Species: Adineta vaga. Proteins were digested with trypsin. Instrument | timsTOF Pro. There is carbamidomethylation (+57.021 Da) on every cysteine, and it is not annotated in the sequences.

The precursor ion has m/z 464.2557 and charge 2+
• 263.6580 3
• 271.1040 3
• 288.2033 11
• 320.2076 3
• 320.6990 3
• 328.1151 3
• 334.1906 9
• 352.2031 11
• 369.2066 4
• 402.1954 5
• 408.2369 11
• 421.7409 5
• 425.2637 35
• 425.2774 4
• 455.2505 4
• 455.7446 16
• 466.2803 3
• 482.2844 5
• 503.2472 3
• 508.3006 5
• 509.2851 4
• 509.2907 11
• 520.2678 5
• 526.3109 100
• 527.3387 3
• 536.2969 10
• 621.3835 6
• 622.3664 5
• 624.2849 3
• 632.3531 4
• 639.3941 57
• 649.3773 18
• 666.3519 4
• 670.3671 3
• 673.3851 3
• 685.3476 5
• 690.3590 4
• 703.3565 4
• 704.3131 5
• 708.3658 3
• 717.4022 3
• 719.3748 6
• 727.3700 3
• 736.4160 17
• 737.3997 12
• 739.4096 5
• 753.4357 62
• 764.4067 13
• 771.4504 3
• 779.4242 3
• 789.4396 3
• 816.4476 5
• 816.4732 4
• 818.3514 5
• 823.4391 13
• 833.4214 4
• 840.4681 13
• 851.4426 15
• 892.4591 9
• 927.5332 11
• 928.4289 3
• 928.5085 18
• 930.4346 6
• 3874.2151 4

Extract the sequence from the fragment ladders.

The precursor's neutral mass is 926.497 Da, given m/z 464.2557 and charge 2+.

y ions in order from the C-terminus, measured from water plus a proton (19.018):
y2 288.2033: +269.1855 = a gap that may be L/I + R (this step gives no order)
y3 425.2637: +137.0604 = H
y4 526.3109: +101.0472 = T
y5 639.3941: +113.0832 = L/I
y6 753.4357: +114.0416 = N
y7 840.4681: +87.0324 = S
Beyond the last y ion, up to the whole peptide (MH+): 87.04 = S

b ions: N-terminus first, starting mass one proton (1.007):
b(n) 402.1954: +401.1881 = a stretch of undetermined residues
b(n) 503.2472: +101.0518 = T
The last b ion falls 406.25 short of MH+ minus water, which corresponds to a stretch of undetermined residues

These steps get as far as SSNLTH<269.1855>, leaving the gaps open. Leu and Ile weigh the same, so both are written L.

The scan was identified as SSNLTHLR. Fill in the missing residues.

269.1855: LR, 269.185 by calculation
Its calculated mass is 926.493 Da, and the precursor gives 926.497.

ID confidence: 0.99
Ions assigned: 263.66 y4++, 271.10 b3-H2O, 288.20 y2, 402.20 b4, 408.24 y3-NH3, 425.26 y3, 455.25 parent-H2O++, 455.74 parent-NH3++, 503.25 b5, 508.30 y4-H2O, 509.29 y4-NH3, 526.31 y4, 621.38 y5-H2O, 622.37 y5-NH3, 639.39 y5, 736.42 y6-NH3, 753.44 y6, 823.44 y7-NH3, 840.47 y7